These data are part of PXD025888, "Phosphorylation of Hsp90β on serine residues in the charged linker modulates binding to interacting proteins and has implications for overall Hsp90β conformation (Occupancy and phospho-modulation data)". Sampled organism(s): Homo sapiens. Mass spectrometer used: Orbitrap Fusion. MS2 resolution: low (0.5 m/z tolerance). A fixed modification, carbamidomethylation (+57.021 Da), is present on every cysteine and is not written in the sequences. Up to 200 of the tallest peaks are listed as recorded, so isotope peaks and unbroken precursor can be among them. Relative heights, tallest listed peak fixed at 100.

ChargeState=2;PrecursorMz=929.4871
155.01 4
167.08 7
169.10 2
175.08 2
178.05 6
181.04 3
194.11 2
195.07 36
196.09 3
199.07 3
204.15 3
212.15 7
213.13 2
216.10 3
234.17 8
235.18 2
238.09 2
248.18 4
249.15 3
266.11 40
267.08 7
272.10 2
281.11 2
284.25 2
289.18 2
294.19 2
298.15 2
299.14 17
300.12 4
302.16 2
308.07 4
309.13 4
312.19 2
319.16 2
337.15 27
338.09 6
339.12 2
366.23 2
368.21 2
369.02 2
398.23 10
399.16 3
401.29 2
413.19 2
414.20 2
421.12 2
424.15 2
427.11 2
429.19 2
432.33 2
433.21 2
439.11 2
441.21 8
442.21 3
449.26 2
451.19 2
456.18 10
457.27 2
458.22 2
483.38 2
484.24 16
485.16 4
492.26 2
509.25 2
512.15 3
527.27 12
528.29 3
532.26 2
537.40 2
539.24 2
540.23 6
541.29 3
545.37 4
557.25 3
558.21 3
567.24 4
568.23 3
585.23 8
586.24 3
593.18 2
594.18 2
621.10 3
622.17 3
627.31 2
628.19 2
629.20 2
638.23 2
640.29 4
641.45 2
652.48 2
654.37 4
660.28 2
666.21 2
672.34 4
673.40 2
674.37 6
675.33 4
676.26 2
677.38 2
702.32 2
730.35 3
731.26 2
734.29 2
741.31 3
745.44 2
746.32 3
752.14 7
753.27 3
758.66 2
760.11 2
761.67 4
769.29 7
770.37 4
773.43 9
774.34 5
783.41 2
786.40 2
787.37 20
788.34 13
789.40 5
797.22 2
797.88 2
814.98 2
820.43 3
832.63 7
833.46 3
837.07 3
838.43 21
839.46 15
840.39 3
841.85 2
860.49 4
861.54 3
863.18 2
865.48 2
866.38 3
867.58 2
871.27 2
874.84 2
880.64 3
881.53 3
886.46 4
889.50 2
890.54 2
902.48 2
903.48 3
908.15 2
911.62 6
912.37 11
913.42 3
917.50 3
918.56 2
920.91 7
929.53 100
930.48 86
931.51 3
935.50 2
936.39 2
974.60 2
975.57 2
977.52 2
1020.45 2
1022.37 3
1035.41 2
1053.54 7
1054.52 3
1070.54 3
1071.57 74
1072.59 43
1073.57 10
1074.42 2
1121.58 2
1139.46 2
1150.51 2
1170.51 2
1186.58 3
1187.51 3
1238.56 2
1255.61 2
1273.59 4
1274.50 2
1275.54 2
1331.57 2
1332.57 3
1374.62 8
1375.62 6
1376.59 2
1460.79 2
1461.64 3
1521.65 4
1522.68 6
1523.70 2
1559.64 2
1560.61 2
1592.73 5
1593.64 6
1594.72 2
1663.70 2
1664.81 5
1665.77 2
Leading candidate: GHAAFTSDPK[Label:13C(6)15N(2)]PTIEVSGK[Label:13C(6)15N(2)], probability 99%
Modified residues: a heavy SILAC label on K10 and a heavy SILAC label on K18 | Precursor mass error: -0.4 ppm | Explained intensity: 43% | From protein: Glutathione reductase, mitochondrial (GSR, P00390) | Protein positions: 172-189 | Organism: Homo sapiens | Neutral mass: 1856.960 Da | Order taken from the database: G1-H2, G17-K18
Peak labels: a(2) at 167.08, b(2)-NH3 at 178.05, y(2)-H2O at 194.11, b(2) at 195.07, y(2) at 212.15, a(3) at 238.09, b(3)-H2O at 248.18, b(3) at 266.11, y(3)-H2O at 281.11, y(3) at 299.14, a(4) at 309.13, b(4)-H2O at 319.16, b(4) at 337.15, y(4) at 398.23, y(4) isotope at 399.16, a(5) at 456.18, b(5) at 484.24, b(5) isotope at 485.16, y(5)-H2O at 509.25, y(5) at 527.27, y(5) isotope at 528.29, a(6) at 557.25, b(6)-H2O at 567.24, b(6) at 585.23, b(6) isotope at 586.24, y(6) at 640.29, y(6) isotope at 641.45, b(7)-H2O at 654.37, b(7) at 672.34, b(7) isotope at 673.40, y(7) at 741.31, b(8)-H2O at 769.29, b(8)-H2O isotope at 770.37, b(8) at 787.37, b(8) isotope at 788.34, y(8)-H2O at 820.43, y(16) 2+ at 832.63, y(8) at 838.43, b(9)-H2O at 866.38, b(9)-H2O isotope at 867.58, y(9) at 974.60, b(10) at 1020.45, y(10)-H2O at 1053.54, y(10) at 1071.57, y(10) isotope at 1072.59, b(13) at 1331.57, y(13) at 1374.62, y(13) isotope at 1375.62, b(14) at 1460.79, b(14) isotope at 1461.64